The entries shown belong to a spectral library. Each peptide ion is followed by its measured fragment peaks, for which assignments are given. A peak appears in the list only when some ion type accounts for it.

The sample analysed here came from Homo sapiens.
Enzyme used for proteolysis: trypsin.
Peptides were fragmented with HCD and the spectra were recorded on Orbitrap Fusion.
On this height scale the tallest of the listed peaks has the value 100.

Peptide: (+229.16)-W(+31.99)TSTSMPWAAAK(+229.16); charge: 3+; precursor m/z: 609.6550
104.053 : 21 (imm M), 159.091 : 10 (imm W), 230.170 : 53 (cleaved tag), 256.144 : 45 (internal PW-CO),
284.139 : 42 (internal PW), 355.176 : 19 (internal PWA), 376.275 : 90 (y1), 436.763 : 8 (y6(2+)),
447.312 : 73 (y2), 448.239 : 23 (b1), 518.350 : 99 (y3), 549.289 : 7 (b2),
589.387 : 100 (y4), 618.310 : 5 (b3-H2O), 636.321 : 6 (b3), 719.357 : 9 (b4-H2O),
737.367 : 21 (b4), 775.466 : 34 (y5), 796.404 : 7 (a5), 806.389 : 53 (b5-H2O),
824.399 : 90 (b5), 872.518 : 30 (y6), 927.444 : 20 (a6), 937.427 : 31 (b6-H2O),
955.439 : 98 (b6)
Estimated probability: 0.90

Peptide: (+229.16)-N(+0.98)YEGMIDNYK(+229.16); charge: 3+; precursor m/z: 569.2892
102.055 : 3 (imm E), 104.053 : 17 (imm M), 136.076 : 13 (imm Y), 201.123 : 2 (internal ID-CO),
229.118 : 6 (internal ID), 230.077 : 4 (internal DN), 230.170 : 16 (cleaved tag), 270.173 : 1 (y2(2+)),
343.160 : 2 (internal IDN), 345.197 : 24 (b1), 376.194 : 1 (y4-NH3(2+)), 376.275 : 59 (y1),
508.260 : 10 (b2), 539.339 : 30 (y2), 609.302 : 2 (a3), 636.356 : 11 (y3-NH3),
637.303 : 11 (b3), 653.382 : 29 (y3), 666.335 : 2 (a4), 676.315 : 2 (b4-H2O),
694.325 : 86 (b4), 751.382 : 37 (y4-NH3), 768.410 : 43 (y4), 797.371 : 32 (a5),
807.355 : 5 (b5-H2O), 825.365 : 100 (b5), 863.477 : 1 (y5-H2O), 864.468 : 8 (y5-NH3),
881.495 : 5 (y5), 910.454 : 3 (a6), 938.451 : 7 (b6), 1053.477 : 10 (b7),
1167.521 : 4 (b8)
Estimated probability: 0.99